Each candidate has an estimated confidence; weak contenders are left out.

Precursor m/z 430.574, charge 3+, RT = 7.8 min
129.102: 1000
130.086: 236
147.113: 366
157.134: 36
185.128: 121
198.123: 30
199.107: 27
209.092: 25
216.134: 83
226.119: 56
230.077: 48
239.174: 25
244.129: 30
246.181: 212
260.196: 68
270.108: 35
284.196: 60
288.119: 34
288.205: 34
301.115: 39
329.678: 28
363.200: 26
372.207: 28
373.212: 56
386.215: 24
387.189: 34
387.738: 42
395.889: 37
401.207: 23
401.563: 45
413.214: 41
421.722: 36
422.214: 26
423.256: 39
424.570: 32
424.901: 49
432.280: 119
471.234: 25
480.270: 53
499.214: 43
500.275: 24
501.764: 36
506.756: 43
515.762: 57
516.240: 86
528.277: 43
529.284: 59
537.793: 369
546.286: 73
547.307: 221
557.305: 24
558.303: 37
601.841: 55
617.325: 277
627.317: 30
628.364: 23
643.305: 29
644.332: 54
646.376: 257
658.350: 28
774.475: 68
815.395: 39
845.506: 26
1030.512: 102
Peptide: SKDNAKVDTAIK
Probability correct: 99%
PTMs: none | Elemental formula: C54H96N16O20 | Order not fixed by the main ion series: D3-N4, T9-A10
Matched peaks: 147.113 y_1 +K, 260.196 y_2 +I, 432.280 y_4 +TA, 547.307 y_5 +D, 646.376 y_6 +V, 774.475 y_7 +K, 387.738 y_7(2+), 845.506 y_8 +A, 423.256 y_8(2+), 537.793 y_10(2+) +DN, 601.841 y_11(2+) +K, 401.563 y_11(3+), 216.134 b_2 +SK, 516.240 b_5 +DNA, 644.332 b_6 +K, 372.207 b_7(2+) +V, 1030.512 b_10 +DTA, 515.762 b_10(2+), 129.102 y_1-H2O, 130.086 y_1-NH3, 628.364 y_6-H2O, 529.284 y_10-NH3(2+), 198.123 b_2-H2O, 199.107 b_2-NH3, 499.214 b_5-NH3, 627.317 b_6-NH3, 363.200 b_7-H2O(2+), 471.234 b_9-H2O(2+), 506.756 b_10-H2O(2+), 424.570 parent-H2O(3+), 424.901 parent-NH3(3+), 157.134 internal AI-CO, 185.128 internal AI, 230.077 internal DN, 244.129 internal KD, 270.108 internal DTA-H2O, 288.119 internal DTA, 301.115 internal DNA, 387.189 internal VDTA

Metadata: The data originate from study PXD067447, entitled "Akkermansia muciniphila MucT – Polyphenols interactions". Source species: Akkermansia muciniphila ATCC BAA-835. Sample details: strain: MucT (ATCC BAA-835); material: cells; medium: basal medium; treatment: vehicle control; time: 21 h. Digestion protease: trypsin. The mass spectrometer used was Orbitrap Exploris 480, with HCD as the fragmentation method.